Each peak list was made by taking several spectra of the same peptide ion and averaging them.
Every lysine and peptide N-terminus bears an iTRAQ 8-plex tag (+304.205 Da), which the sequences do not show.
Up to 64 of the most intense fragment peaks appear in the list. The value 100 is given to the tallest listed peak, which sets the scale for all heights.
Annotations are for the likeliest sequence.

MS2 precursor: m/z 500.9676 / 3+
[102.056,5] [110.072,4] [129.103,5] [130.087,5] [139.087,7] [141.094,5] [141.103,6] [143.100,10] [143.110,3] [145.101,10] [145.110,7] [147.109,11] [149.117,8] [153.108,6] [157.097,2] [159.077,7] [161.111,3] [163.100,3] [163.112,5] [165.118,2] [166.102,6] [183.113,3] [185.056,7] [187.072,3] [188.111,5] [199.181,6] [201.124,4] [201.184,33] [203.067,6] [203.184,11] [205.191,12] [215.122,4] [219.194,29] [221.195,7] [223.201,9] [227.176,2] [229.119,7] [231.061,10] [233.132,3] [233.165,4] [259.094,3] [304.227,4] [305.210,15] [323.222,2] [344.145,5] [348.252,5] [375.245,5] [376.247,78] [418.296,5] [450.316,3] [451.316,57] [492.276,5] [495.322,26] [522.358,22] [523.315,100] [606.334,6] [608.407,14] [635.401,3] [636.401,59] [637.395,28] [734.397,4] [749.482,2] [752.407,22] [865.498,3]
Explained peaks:
  451.316 y1 +K
  522.358 y2 +A
  637.395 y3 +D
  752.407 y4 +D
  865.498 y5 +I
  376.247 b1 +A
  523.315 b2 +F
  636.401 b3 +L
  749.482 b4 +I
  734.397 y4-18
  348.252 a1
  495.322 a2
  608.407 a3
  159.077 DA-28 internal
  187.072 DA internal
  199.181 LI-28 internal
  201.124 ID-28 internal
  203.067 DD-28 internal
  227.176 LI internal
  229.119 ID internal
  231.061 DD internal
  344.145 IDD internal
  305.210 whole tag
Possible identities:
* AFLIDDAK - 99%
Modifications: only the fixed ones | Molecular formula: C55[13C]14H113N15[15N]2O19 | Calculated monoisotopic mass: 1499.8809 Da | From protein: 4-hydroxy-3-methylbut-2-enyl diphosphate reductase (ispH, P62623) | Taxon: Escherichia coli | Residues the ladder does not order: none

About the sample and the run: Biological source: Escherichia coli. Fragmentation mode: HCD.